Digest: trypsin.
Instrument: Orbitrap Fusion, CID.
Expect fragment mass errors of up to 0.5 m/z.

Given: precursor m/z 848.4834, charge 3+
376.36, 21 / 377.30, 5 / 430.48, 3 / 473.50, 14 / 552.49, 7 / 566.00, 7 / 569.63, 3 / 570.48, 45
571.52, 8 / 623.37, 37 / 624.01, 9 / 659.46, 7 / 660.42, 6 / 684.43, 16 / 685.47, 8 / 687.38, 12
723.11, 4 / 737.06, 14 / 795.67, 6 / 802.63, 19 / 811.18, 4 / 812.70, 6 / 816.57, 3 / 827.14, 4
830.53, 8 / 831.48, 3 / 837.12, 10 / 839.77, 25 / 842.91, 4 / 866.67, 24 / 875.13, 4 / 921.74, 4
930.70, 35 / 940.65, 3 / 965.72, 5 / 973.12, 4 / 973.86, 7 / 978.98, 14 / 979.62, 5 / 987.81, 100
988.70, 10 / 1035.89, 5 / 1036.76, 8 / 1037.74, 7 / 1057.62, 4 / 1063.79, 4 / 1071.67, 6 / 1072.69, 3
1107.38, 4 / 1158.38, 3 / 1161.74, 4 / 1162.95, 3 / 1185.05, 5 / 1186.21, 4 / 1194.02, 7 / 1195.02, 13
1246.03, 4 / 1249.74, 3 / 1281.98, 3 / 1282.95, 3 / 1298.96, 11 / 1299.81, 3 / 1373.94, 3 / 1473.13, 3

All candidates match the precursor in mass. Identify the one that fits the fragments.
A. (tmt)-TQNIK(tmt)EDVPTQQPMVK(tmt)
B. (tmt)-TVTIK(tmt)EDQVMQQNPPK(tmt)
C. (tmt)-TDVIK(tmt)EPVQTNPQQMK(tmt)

Candidate B. Matching b and y ions: 3 for A, 23 for B and 4 for C.

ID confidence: 99%
Annotation: 376.36 = y1 | 377.30 = y1 isotope | 430.48 = b2 | 473.50 = y2 | 552.49 = y3-H2O | 566.00 = b6²⁺ | 570.48 = y3 | 571.52 = y3 isotope | 623.37 = b7²⁺ | 684.43 = y4 | 685.47 = y4 isotope | 687.38 = b8²⁺ | 737.06 = b9²⁺ | 802.63 = b10²⁺ | 812.70 = y5 | 866.67 = b11²⁺ | 930.70 = b12²⁺ | 940.65 = y6 | 978.98 = b13-H2O²⁺ or b13-NH3²⁺ | 987.81 = b13²⁺ | 1057.62 = y14²⁺ | 1071.67 = y7 | 1072.69 = y7 isotope | 1107.38 = y15²⁺ | 1298.96 = y9 | 1299.81 = y9 isotope | 1373.94 = b8 | 1473.13 = b9